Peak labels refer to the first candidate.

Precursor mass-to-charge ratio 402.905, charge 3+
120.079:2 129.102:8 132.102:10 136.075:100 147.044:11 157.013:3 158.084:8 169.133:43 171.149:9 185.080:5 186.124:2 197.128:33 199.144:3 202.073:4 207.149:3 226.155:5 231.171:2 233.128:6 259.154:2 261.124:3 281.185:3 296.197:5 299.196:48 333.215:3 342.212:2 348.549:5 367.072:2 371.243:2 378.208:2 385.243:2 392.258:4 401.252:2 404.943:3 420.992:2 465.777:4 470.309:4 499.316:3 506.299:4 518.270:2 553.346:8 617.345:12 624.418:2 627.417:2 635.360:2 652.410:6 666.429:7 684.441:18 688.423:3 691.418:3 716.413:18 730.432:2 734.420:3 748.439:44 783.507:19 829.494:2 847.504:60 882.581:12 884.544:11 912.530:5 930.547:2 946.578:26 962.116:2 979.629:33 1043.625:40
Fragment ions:
136.075 → Imm-Y
847.504 → y(8)
748.439 → y(7)
169.133 → PV-CO internal
1043.625 → y(10)
979.629 → y(10)-CH4SO
197.128 → PV internal
946.578 → y(9)
783.507 → y(8)-CH4SO
684.441 → y(7)-CH4SO
882.581 → y(9)-CH4SO
132.102 → y(1)
171.149 → VV-CO internal
233.128 → a(2)
296.197 → PVV internal
912.530 → b(9)-CH4SO
348.549 → y(10) 3+
506.299 → y(4)
199.144 → VV internal
691.418 → y(6)
261.124 → b(2)
829.494 → b(8)
342.212 → VGGK internal
186.124 → GK internal
627.417 → y(6)-CH4SO
231.171 → y(2)
378.208 → y(3)
371.243 → GGKK internal
First choice: YPVVGGKKM[Oxidation]VL
Confidence in the match: confident, 99%
Explained intensity: 70%; Backbone bonds with an ion: 9 of 10; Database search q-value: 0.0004; Source protein: Nuclear factor of activated T-cells, cytoplasmic 1 (NFATC1, O95644); Residues the ladder does not order: G6-K7

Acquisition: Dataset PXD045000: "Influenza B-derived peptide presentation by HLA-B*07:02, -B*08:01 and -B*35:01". The sample was sourced from Homo sapiens. Sample details: strain: C1R.B*35:01; material: B-lymphoblastoid cells; genotype: transfected with HLA-B*35:01; treatment: uninfected; extract: HLA class I peptides immunopurified with W6/32 antibody; fraction: pool 9. Protease: none. The mass spectrometer was Q Exactive.